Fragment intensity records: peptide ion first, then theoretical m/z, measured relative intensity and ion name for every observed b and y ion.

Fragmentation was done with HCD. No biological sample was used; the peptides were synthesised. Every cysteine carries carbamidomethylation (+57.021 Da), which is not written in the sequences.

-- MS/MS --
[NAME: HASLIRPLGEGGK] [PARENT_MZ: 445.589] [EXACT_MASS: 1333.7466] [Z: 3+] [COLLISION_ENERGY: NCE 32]
Product m/z      height  Annotation
-----------------------------------
    147.113         722        y(1)
    204.134         175        y(2)
    209.103         866        b(2)
    261.156         384        y(3)
    296.135          56        b(3)
    329.182          49      y(7)^2
    339.706         162      b(6)^2
    388.232          25      b(7)^2
    390.198          11        y(4)
    407.233          28      y(8)^2
    409.219          71        b(4)
    447.220         169        y(5)
    463.775          18      y(9)^2
    473.285          55      b(9)^2
    520.317          50     y(10)^2
    522.303          46        b(5)
    537.806         229     b(10)^2
    560.304          95        y(6)
    563.833         999     y(11)^2
    566.317          89     b(11)^2
    594.828         298     b(12)^2
    599.351         765     y(12)^2
    657.357         162        y(7)
    678.405           9        b(6)
    775.457          12        b(7)
    813.458          61        y(8)

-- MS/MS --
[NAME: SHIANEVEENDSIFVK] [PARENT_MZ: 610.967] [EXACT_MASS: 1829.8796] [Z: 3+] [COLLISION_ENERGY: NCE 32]
Product m/z      height  Annotation
-----------------------------------
    147.113         240        y(1)
    225.098         325        b(2)
    246.181          27        y(2)
    326.656          68      b(6)^2
    338.182         224        b(3)
    393.250         181        y(3)
    409.219          81        b(4)
    440.712          15      b(8)^2
    506.334          20        y(4)
    523.262         176        b(5)
    590.298         171     y(10)^2
    593.366          75        y(5)
    652.305         999        b(6)
    708.393         122        y(6)
    751.373          35        b(7)
    822.436         185        y(7)
    842.894          25     b(15)^2
    951.478         172        y(8)
   1080.521         215        y(9)

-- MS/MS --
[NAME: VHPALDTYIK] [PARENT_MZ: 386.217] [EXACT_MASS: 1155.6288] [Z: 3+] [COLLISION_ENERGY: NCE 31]
Product m/z      height  Annotation
-----------------------------------
    147.113         999        y(1)
    203.116          85      b(4)^2
    237.135         725        b(2)
    259.658          19      b(5)^2
    260.197         553        y(2)
    262.658          31      y(4)^2
    320.171           6      y(5)^2
    334.187          58        b(3)
    405.224         427        b(4)
    423.260         446        y(3)
    460.758          10      y(8)^2
    505.769           2      b(9)^2
    518.309         135        b(5)
    524.308         174        y(4)
    529.287           7      y(9)^2
    633.336          46        b(6)
    639.335         217        y(5)
    752.419           6        y(6)
    823.456           3        y(7)
    897.446           3        b(8)
    920.509           4        y(8)

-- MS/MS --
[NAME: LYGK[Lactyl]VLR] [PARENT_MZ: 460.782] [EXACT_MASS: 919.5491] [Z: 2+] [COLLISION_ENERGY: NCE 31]
Product m/z      height  Annotation
-----------------------------------
    175.119         105        y(1)
    277.155          77        b(2)
    288.203          48        y(2)
    294.197          11      y(4)^2
    322.708          17      y(5)^2
    334.176           6        b(3)
    387.271         107        y(3)
    404.240          73      y(6)^2
    534.292          11        b(4)
    587.388          54        y(4)
    633.361           9        b(5)
    644.409         999        y(5)
    746.445           2        b(6)
    807.472         370        y(6)

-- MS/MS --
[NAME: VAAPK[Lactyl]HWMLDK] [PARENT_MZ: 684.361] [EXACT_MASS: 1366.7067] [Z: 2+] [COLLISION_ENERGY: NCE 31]
Product m/z      height  Annotation
-----------------------------------
    147.113         216        y(1)
    171.113         999        b(2)
    242.150         146        b(3)
    262.140         217        y(2)
    375.224         145        y(3)
    415.205          24      y(6)^2
    497.252          21      b(8)^2
    506.264         104        y(4)
    515.263          67      y(7)^2
    539.319          16        b(5)
    563.789         798      y(8)^2
    599.308         416      y(9)^2
    611.308           5     b(10)^2
    634.826          90     y(10)^2
    676.378          37        b(6)
    692.344         145        y(5)
    829.403         253        y(6)
    862.457          33        b(7)
    993.497         106        b(8)
   1029.519          64        y(7)
   1106.582          16        b(9)
   1126.571         407        y(8)
   1197.609         101        y(9)
   1221.609          32       b(10)
   1268.646          10       y(10)

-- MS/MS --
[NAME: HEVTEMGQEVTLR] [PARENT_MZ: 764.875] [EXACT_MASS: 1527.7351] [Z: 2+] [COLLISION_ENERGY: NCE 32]
Product m/z      height  Annotation
-----------------------------------
    175.119         719        y(1)
    267.109         999        b(2)
    288.203          47        y(2)
    366.177         305        b(3)
    389.251          32        y(3)
    467.225          85        b(4)
    488.319          55        y(4)
    570.753          25     b(10)^2
    596.267         241        b(5)
    696.345          53     y(12)^2
    727.308         148        b(6)
    745.420          23        y(6)
    784.329          24        b(7)
    802.442         165        y(7)
    933.482         290        y(8)
   1062.525         147        y(9)
   1140.499          65       b(10)
   1163.573         441       y(10)
   1262.641         691       y(11)
   1391.683         202       y(12)

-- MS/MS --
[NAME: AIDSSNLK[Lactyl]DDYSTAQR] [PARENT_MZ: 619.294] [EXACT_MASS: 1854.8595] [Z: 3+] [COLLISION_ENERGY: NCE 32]
Product m/z      height  Annotation
-----------------------------------
    175.119         694        y(1)
    185.128         454        b(2)
    187.611          22      y(3)^2
    238.135          34      y(4)^2
    281.651          36      y(5)^2
    300.155         158        b(3)
    303.178         112        y(2)
    363.182          65      y(6)^2
    374.215         297        y(3)
    387.187          72        b(4)
    420.696          20      y(7)^2
    474.219         117        b(5)
    475.262         302        y(4)
    508.748          13      b(9)^2
    562.294         999        y(5)
    578.267         124      y(9)^2
    691.310          34     b(12)^2
    691.831          61     y(11)^2
    701.346         251        b(7)
    725.358         362        y(6)
    840.385         297        y(7)
    841.381          89     b(15)^2
    901.463          28        b(8)
    955.412         597        y(8)
   1131.516          43       b(10)
   1155.528         140        y(9)
   1268.612          21       y(10)
   1382.655           5       y(11)

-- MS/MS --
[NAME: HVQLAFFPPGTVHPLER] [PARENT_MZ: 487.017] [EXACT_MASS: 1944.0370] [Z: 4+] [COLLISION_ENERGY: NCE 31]
Product m/z      height  Annotation
-----------------------------------
    175.119         612        y(1)
    237.135         260        b(2)
    257.653          21      y(4)^2
    275.161          35      b(5)^2
    335.854           4      y(9)^3
    348.695          49      b(6)^2
    365.193         111        b(3)
    368.205         259     y(10)^3
    417.228          51     y(11)^3
    422.229          22      b(7)^2
    426.240          61      y(7)^2
    454.751          66      y(8)^2
    466.251          60     y(12)^3
    478.277         360        b(4)
    503.277         567      y(9)^2
    514.298         276        y(4)
    519.282           9      b(9)^2
    549.314         305        b(5)
    551.804         999     y(10)^2
    598.317          33     b(11)^2
    625.338          15     y(11)^2
    651.357         190        y(5)
    696.383         320        b(6)
    698.872           4     y(12)^2
    734.391          12     y(13)^2
    750.426          39        y(6)
    843.451          31        b(7)
    851.473          17        y(7)
    908.495          60        y(8)
   1005.548         123        y(9)

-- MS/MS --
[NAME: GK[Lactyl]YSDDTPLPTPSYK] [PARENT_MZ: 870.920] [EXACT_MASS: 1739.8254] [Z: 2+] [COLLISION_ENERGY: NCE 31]
Product m/z      height  Annotation
-----------------------------------
    147.113         134        y(1)
    258.145         999        b(2)
    310.176          80        y(2)
    397.208          73        y(3)
    403.226         174      y(7)^2
    421.208         238        b(3)
    494.261         653        y(4)
    508.240          51        b(4)
    595.309          56        y(5)
    623.267          42        b(5)
    624.293          15     b(11)^2
    692.361         669        y(6)
    738.294          34        b(6)
    805.445          45        y(7)
    839.342          50        b(7)
    902.498         416        y(8)
   1003.546         113        y(9)
   1049.479           5        b(9)
   1118.573          91       y(10)
   1233.600          62       y(11)
   1247.579           6       b(11)
   1320.632         221       y(12)
   1483.695         144       y(13)

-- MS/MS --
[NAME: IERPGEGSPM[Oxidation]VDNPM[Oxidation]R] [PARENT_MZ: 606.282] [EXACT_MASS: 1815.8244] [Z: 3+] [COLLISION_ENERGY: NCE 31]
Product m/z      height  Annotation
-----------------------------------
    175.119         320        y(1)
    210.107          57      y(3)^2
    243.134         192        b(2)
    267.129          44      y(4)^2
    277.158          26      b(5)^2
    322.154          13        y(2)
    341.680          19      b(6)^2
    374.176          50      y(6)^2
    399.235         367        b(3)
    413.706          30      b(8)^2
    419.207         268        y(3)
    462.233          86      b(9)^2
    496.220         403      y(8)^2
    533.250         429        y(4)
    535.750          84     b(10)^2
    539.736         119      y(9)^2
    553.309           9        b(5)
    585.285         357     b(11)^2
    648.277         509        y(5)
    739.373         190        b(7)
    747.345         170        y(6)
    748.346         999     b(14)^2
    826.405         728        b(8)
    894.381          37        y(7)
    923.458          30        b(9)
    991.434          19        y(8)
   1070.494          85       b(10)

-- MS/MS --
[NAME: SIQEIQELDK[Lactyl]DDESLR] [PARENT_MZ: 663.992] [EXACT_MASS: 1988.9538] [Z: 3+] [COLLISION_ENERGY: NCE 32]
Product m/z      height  Annotation
-----------------------------------
    175.119         999        y(1)
    201.123         300        b(2)
    288.203         247        y(2)
    329.182         157        b(3)
    375.235          88        y(3)
    458.225         223        b(4)
    467.727          85      y(7)^2
    504.278         111        y(4)
    525.241         209      y(8)^2
    571.309         422        b(5)
    581.783          63      y(9)^2
    619.305         486        y(5)
    628.822          32     b(10)^2
    710.334          19     y(11)^2
    734.332         529        y(6)
    828.410          82        b(7)
    908.428          31     b(15)^2
    934.448         444        y(7)
    941.494         105        b(8)
   1049.475         653        y(8)
   1162.559          35        y(9)

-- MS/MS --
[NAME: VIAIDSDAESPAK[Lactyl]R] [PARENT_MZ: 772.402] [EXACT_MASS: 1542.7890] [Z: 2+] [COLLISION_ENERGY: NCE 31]
Product m/z      height  Annotation
-----------------------------------
    175.119         188        y(1)
    213.160         885        b(2)
    284.197         999        b(3)
    375.235          35        y(2)
    446.272           9        y(3)
    473.235           9      y(8)^2
    516.751           4      y(9)^2
    630.357         509        y(5)
    630.807          17     y(11)^2
    714.367          51        b(7)
    759.400         219        y(6)
    785.404          12        b(8)
    830.437         334        y(7)
    945.464         182        y(8)
   1032.496         379        y(9)
   1147.523         782       y(10)
   1260.607         258       y(11)
   1331.644         375       y(12)
   1444.728           4       y(13)

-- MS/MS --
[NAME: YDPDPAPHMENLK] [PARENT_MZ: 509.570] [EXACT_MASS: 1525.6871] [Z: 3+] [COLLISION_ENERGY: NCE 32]
Product m/z      height  Annotation
-----------------------------------
    147.113         507        y(1)
    260.197          59        y(2)
    279.098         397        b(2)
    374.240          86        y(3)
    386.195         221      y(6)^2
    434.721         816      y(7)^2
    470.239         157      y(8)^2
    503.282          85        y(4)
    518.766         999      y(9)^2
    576.279         103     y(10)^2
    624.806         186     y(11)^2
    634.323         134        y(5)
    659.267          64        b(6)
    771.382           9        y(6)
    868.435         777        y(7)
    939.472           9        y(8)
   1036.524         240        y(9)
   1151.551          11       y(10)

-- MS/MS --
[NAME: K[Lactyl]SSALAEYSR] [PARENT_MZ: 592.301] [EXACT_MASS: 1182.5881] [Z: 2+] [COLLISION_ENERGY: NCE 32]
Product m/z      height  Annotation
-----------------------------------
    175.119         267        y(1)
    262.151         110        y(2)
    288.155         391        b(2)
    313.151          28      y(5)^2
    369.693          17      y(6)^2
    375.187         324        b(3)
    380.198           9      b(7)^2
    425.214         168        y(3)
    446.225         138        b(4)
    554.257         196        y(4)
    625.294         537        y(5)
    630.346          11        b(6)
    738.378         363        y(6)
    759.388          23        b(7)
    809.415         343        y(7)
    896.447         999        y(8)
    922.452           5        b(8)
    983.479         742        y(9)